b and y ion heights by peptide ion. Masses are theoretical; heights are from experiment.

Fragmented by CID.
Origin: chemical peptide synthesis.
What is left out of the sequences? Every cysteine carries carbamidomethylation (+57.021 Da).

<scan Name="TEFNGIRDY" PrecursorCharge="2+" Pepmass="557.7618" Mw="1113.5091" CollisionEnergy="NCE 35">
<mass>182.081 231.098 297.108 378.166 442.717 453.209 467.225 492.209 549.230 566.293 623.315 662.314 737.358 818.416 884.426 933.442</mass>
<I>3 17 3 4 6 100 92 4 16 3 10 2 10 5 32 6</I>
<label>"y1" "b2" "y2" "b3" "y7^2" "y3" "b8^2" "b4" "b5" "y4" "y5" "b6" "y6" "b7" "y7" "b8"</label>
</scan>

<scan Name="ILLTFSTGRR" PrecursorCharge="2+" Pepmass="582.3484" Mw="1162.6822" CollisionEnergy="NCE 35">
<mass>175.119 227.175 288.664 331.220 340.259 362.198 388.242 412.722 441.307 469.264 489.289 495.293 525.806 576.321 588.376 675.408 723.390 776.455 824.437 833.477 937.521 989.578 1050.605</mass>
<I>44 54 31 2 11 27 11 38 11 100 24 9 77 19 4 5 32 6 32 2 21 89 2</I>
<label>"y1" "b2" "y5^2" "y2" "b3" "y6^2" "y3" "y7^2" "b4" "y8^2" "y4" "b9^2" "y9^2" "y5" "b5" "b6" "y6" "b7" "y7" "b8" "y8" "b9" "y9"</label>
</scan>

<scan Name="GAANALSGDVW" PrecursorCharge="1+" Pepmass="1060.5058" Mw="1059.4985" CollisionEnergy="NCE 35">
<mass>385.183 498.267 563.246 585.299 642.321 676.330 747.367 757.348 856.416 861.410 932.447 1003.484</mass>
<I>1 4 3 3 2 8 3 21 100 4 5 1</I>
<label>"b5" "b6" "y5" "b7" "b8" "y6" "y7" "b9" "b10" "y8" "y9" "y10"</label>
</scan>

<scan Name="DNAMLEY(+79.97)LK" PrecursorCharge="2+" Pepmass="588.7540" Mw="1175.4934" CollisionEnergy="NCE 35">
<mass>230.077 260.197 301.114 316.638 432.155 438.700 474.219 503.227 531.240 545.239 632.269 674.281 745.353 876.394 917.311 947.431 1030.395</mass>
<I>24 4 49 3 22 3 8 27 9 27 59 7 100 49 6 33 5</I>
<label>"b2" "y2" "b3" "y4^2" "b4" "y6^2" "y7^2" "y3" "y8^2" "b5" "y4" "b6" "y5" "y6" "b7" "y7" "b8"</label>
</scan>

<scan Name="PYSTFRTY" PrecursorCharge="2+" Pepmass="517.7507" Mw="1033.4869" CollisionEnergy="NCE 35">
<mass>261.123 283.129 348.155 376.690 387.693 427.214 439.230 449.203 586.298 687.346 752.373 774.378 853.420 937.441</mass>
<I>25 3 8 2 1 7 4 2 9 15 3 100 1 14</I>
<label>"b2" "y2" "b3" "b6^2" "y6^2" "b7^2" "y3" "b4" "y4" "y5" "b6" "y6" "b7" "y7"</label>
</scan>

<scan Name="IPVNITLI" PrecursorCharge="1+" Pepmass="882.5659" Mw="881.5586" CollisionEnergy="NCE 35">
<mass>310.213 346.234 424.255 537.340 573.361 638.387 751.471 769.482</mass>
<I>2 1 49 40 3 69 100 11</I>
<label>"b3" "y3" "b4" "b5" "y5" "b6" "b7" "y7"</label>
</scan>

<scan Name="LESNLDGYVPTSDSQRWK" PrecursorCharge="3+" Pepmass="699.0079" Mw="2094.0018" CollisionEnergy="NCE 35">
<mass>243.134 330.166 444.209 552.775 557.293 602.309 672.320 683.841 712.352 769.865 826.407 883.429 926.945 991.473 1104.543</mass>
<I>6 1 1 9 4 6 4 2 21 50 12 10 100 8 1</I>
<label>"b2" "b3" "b4" "y9^2" "b5" "y10^2" "b6" "y11^2" "y12^2" "y13^2" "y14^2" "y15^2" "y16^2" "b9" "y9"</label>
</scan>

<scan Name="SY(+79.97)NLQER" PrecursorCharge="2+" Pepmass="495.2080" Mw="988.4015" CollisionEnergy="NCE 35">
<mass>175.119 304.162 330.177 331.069 432.220 445.112 451.692 545.304 558.196 659.347 686.255 815.297 902.377</mass>
<I>14 56 1 68 67 37 3 30 43 100 14 8 3</I>
<label>"y1" "y2" "y5^2" "b2" "y3" "b3" "y6^2" "y4" "b4" "y5" "b5" "b6" "y6"</label>
</scan>

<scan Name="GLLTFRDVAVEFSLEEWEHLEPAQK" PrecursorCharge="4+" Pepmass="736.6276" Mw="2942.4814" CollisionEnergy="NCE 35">
<mass>284.197 346.208 385.245 411.727 443.261 451.758 476.248 487.277 503.584 532.313 536.811 569.288 572.304 581.618 601.332 624.632 633.809 657.655 674.867 681.334 685.388 688.414 698.331 714.357 718.383 752.699 754.873 774.925 798.389 803.441 804.733 822.447 834.416 839.446 871.923 887.438 890.446 902.509 903.967 925.133 936.444 962.827 973.547 985.978 997.007 1021.497 1061.528 1072.615 1128.545 1130.058 1201.658 1251.121</mass>
<I>2 2 3 4 9 4 2 11 1 3 23 11 3 15 32 8 16 22 13 7 5 2 61 7 39 2 21 12 64 2 3 2 6 6 100 44 4 8 10 29 68 1 19 27 3 15 4 10 1 2 8 2</I>
<label>"b3" "y3" "b4" "y7^2" "y4" "b8^2" "y8^2" "b9^2" "y12^3" "b5" "b10^2" "y9^2" "y5" "y14^3" "b11^2" "y15^3" "y10^2" "y16^3" "b12^2" "y17^3" "y6" "b6" "y11^2" "y18^3" "b13^2" "y19^3" "y12^2" "b14^2" "y13^2" "b7" "y20^3" "y7" "b21^3" "b15^2" "y14^2" "y22^3" "b23^3" "b8" "b16^2" "y23^3" "y15^2" "y24^3" "b9" "y16^2" "b17^2" "y17^2" "b18^2" "b10" "y19^2" "b19^2" "b11" "b21^2"</label>
</scan>

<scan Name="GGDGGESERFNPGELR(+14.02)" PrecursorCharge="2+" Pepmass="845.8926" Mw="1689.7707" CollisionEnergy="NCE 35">
<mass>302.219 431.261 488.283 501.778 560.195 585.336 609.815 630.766 674.336 695.287 699.378 702.847 731.358 788.871 817.382 992.407 1106.450 1203.503 1260.524 1389.567 1404.687 1502.651</mass>
<I>11 1 2 6 1 38 12 1 1 1 5 2 100 30 7 2 6 1 2 20 2 4</I>
<label>"y2" "y3" "y4" "y8^2" "b7" "y5" "y10^2" "b13^2" "y11^2" "b14^2" "y6" "y12^2" "y13^2" "y14^2" "y15^2" "b10" "b11" "b12" "b13" "b14" "y12" "b15"</label>
</scan>

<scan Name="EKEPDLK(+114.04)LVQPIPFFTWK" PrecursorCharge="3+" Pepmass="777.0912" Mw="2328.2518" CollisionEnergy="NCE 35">
<mass>258.145 333.192 356.679 387.187 413.218 434.240 469.760 484.240 518.287 534.290 581.308 582.316 583.824 599.267 631.850 647.854 688.392 696.380 712.351 728.377 752.922 809.461 825.429 866.003 874.983 923.517 938.513 948.517 954.489 972.043 999.041 1035.566 1036.564 1067.573 1163.625 1166.642 1262.693 1294.700 1375.777</mass>
<I>2 1 4 9 8 2 2 1 12 3 7 12 27 3 2 21 3 6 6 2 13 6 64 6 1 1 5 2 5 11 2 100 68 5 17 10 3 5 1</I>
<label>"b2" "y2" "b6^2" "b3" "y6^2" "y3" "y7^2" "b4" "y8^2" "b8^2" "y4" "y9^2" "b9^2" "b5" "y10^2" "b10^2" "y11^2" "b11^2" "b6" "y5" "b12^2" "y12^2" "y6" "y13^2" "b14^2" "y14^2" "y7" "b15^2" "b7" "y15^2" "b16^2" "y8" "y16^2" "b8" "y9" "b9" "y10" "b10" "y11"</label>
</scan>

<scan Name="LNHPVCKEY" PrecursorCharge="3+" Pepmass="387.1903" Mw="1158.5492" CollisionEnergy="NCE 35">
<mass>182.081 183.100 228.134 281.161 300.128 365.193 398.189 425.224 439.219 466.718 489.745 523.740 599.249 795.371</mass>
<I>4 2 1 2 2 8 20 2 2 12 5 100 7 4</I>
<label>"y1" "b3^2" "b2" "b5^2" "y4^2" "b3" "y6^2" "b7^2" "y3" "y7^2" "b8^2" "y8^2" "y4" "y6"</label>
</scan>

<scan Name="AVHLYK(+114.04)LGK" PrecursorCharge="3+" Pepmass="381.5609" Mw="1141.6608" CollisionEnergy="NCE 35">
<mass>147.113 171.113 204.134 280.182 292.663 308.172 317.218 413.732 418.255 421.256 470.274 486.785 498.785 536.319 559.356 584.319 722.420 826.457 835.504</mass>
<I>6 8 37 6 3 13 71 55 8 16 29 100 6 11 10 17 3 3 1</I>
<label>"y1" "b2" "y2" "y4^2" "b5^2" "b3" "y3" "b6^2" "y6^2" "b4" "b7^2" "y7^2" "b8^2" "y8^2" "y4" "b5" "y5" "b6" "y6"</label>
</scan>